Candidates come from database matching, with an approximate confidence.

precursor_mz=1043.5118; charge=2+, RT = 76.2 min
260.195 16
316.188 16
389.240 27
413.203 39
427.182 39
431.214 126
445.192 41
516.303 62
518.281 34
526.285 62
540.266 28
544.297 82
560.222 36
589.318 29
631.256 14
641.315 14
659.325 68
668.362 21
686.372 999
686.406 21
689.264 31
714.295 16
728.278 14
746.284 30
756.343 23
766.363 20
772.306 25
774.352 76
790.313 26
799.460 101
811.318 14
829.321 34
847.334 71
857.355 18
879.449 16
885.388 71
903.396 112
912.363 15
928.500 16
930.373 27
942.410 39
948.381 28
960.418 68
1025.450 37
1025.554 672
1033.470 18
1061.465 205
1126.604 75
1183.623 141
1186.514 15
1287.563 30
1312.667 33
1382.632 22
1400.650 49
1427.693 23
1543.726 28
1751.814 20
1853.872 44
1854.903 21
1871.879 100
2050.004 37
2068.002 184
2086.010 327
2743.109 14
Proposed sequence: TITDIDDEGTPEIPAEELK
Match probability: 99%
Molecular formula: C89H144N20O37 | Calculated mass: 2085.0001 Da | Protein match: L-type lectin-like domain-containing protein C126.08c (SPCC126.08c, O94401) | Position in protein: 247-265 | Neutral mass: 2085.009 Da | Order not fixed by the main ion series: T1-I2, L18-K19
Assignments: 260.195 [y2]; 389.240 [y3]; 518.281 [y4]; 589.318 [y5]; 686.372 [y6]; 799.460 [y7]; 928.500 [y8]; 1025.554 [y9]; 1126.604 [y10]; 1183.623 [y11]; 1312.667 [y12]; 1427.693 [y13]; 1871.879 [y17]; 316.188 [b3]; 431.214 [b4]; 544.297 [b5]; 659.325 [b6]; 774.352 [b7]; 903.396 [b8]; 960.418 [b9]; 1061.465 [b10]; 1287.563 [b12]; 1400.650 [b13]; 668.362 [y6-H2O]; 1853.872 [y17-H2O]; 413.203 [b4-H2O]; 526.285 [b5-H2O]; 641.315 [b6-H2O]; 756.343 [b7-H2O]; 885.388 [b8-H2O]; 942.410 [b9-H2O]; 1382.632 [b13-H2O]; 516.303 [a5]; 1033.470 [a10]; 2086.010 [parent]; 427.182 [int(PAEE)]; 445.192 [int(TDID)]; 540.266 [int(PAEEL)]

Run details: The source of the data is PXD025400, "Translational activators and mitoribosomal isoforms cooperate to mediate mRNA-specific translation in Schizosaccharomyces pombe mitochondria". Sample: Schizosaccharomyces pombe 927. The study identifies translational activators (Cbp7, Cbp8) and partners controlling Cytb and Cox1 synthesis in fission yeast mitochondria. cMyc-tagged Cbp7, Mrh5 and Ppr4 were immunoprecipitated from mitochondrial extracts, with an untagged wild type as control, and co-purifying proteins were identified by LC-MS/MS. Recorded for this sample: material: mitochondria; extract: anti-cMyc immunoprecipitate. The proteins had been digested by trypsin. Measurements were performed with timsTOF Pro as the instrument.